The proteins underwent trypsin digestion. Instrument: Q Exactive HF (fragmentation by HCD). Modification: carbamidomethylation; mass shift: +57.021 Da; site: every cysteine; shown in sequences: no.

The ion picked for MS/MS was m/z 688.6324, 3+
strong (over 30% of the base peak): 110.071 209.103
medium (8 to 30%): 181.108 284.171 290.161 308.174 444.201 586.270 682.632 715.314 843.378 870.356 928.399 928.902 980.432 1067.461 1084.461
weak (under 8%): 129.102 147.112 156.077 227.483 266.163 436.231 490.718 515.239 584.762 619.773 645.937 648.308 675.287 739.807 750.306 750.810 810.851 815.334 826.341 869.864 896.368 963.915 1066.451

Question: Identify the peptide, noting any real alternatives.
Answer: HAVQETDDTSHQEAACHK
Estimated probability: 99%
Lower-ranked matches: n/a

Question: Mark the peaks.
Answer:
110.071	imm H
129.102	y1-H2O
147.112	y1
181.108	a2
209.103	b2
266.163	y2-H2O
284.171	y2
290.161	b3-H2O
308.174	b3
436.231	b4
444.201	y3
490.718	y8^2
515.239	y4
584.762	y10^2
586.270	y5
648.308	b6-H2O
675.287	b12^2
682.632	p-H2O^3
715.314	y6
739.807	b13^2
750.306	y13^2
750.810	y13^2 iso1
810.851	b15^2
826.341	y7-NH3
843.378	y7
869.864	y15-H2O^2
870.356	y15-NH3^2
896.368	b8
928.399	y16^2
928.902	y16^2 iso1
963.915	y17^2
980.432	y8
1066.451	b10-H2O
1067.461	y9
1084.461	b10

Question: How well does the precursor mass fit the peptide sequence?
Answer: Referenced to the computed m/z of 688.6327, the error is -0.4 ppm.

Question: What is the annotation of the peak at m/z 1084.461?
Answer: m/z 1084.461, ion b10, the first 10 residues (HAVQETDDTS), charge 1+.

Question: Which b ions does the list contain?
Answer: b2, b3, b4, b8, b10, b12, b13 and b15.

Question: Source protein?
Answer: Alpha-1-antiproteinase (SERPINA1, P34955), residues 30 to 47.